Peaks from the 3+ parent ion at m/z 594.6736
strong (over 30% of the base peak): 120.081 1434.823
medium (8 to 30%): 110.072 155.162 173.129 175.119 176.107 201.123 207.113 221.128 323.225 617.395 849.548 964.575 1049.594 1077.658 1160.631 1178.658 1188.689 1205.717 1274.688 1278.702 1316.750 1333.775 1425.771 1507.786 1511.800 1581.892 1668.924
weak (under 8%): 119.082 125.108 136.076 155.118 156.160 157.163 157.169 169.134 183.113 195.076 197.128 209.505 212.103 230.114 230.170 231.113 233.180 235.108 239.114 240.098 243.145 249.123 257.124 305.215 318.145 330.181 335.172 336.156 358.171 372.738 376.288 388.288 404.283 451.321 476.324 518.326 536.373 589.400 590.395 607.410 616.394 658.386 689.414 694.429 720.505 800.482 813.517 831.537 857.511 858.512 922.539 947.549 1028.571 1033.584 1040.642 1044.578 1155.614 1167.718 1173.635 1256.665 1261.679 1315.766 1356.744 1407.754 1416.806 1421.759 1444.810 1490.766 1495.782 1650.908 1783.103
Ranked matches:
1. LSFTQQIDELK[+304.2071]R - very high
Modifications: a TMTpro tag on K11; Chemical formula: C73[13C]7H133N19[15N]2O24; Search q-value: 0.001; Protein: Myosin heavy chain, cardiac muscle isoform isoform X3 (LOC103050634, A0A9F2QWV4); Position in protein: 1396-1407; Measured neutral mass: 1780.999 Da
Peak assignments:
- 120.081: immonium F
- 173.129: a2
- 175.119: y1
- 183.113: b2-H2O
- 201.123: b2
- 207.113: int. SF-CO
- 212.103: int. TQ-H2O
- 221.128: int. FT-CO
- 230.114: int. TQ
- 231.113: int. FT-H2O
- 235.108: int. SF
- 249.123: int. FT
- 257.124: int. QQ
- 305.215: tag ion
- 318.145: int. SFT-H2O
- 330.181: b3-H2O
- 336.156: int. SFT
- 358.171: int. TQQ
- 590.395: y2-NH3
- 658.386: y8-H2O 2+
- 720.505: y3
- 831.537: y4-H2O
- 849.548: y4
- 947.549: y5-NH3
- 964.575: y5
- 1077.658: y6
- 1188.689: y7-NH3
- 1205.717: y7
- 1315.766: y8-H2O
- 1316.750: y8-NH3
- 1333.775: y8
- 1416.806: y9-H2O
- 1434.823: y9
- 1581.892: y10
- 1650.908: y11-H2O
- 1668.924: y11

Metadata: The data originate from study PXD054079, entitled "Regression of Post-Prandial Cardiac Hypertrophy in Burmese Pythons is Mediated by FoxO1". Species sampled: Python bivittatus. Recorded for this sample: material: heart ventricle tissue; mixed: pooled feeding timepoints (TMT multiplex). The protease used was trypsin. Mass spectrometer used: Q Exactive HF-X. Multiply charged fragments may be listed at their singly charged m/z, since the data were charge-deconvoluted.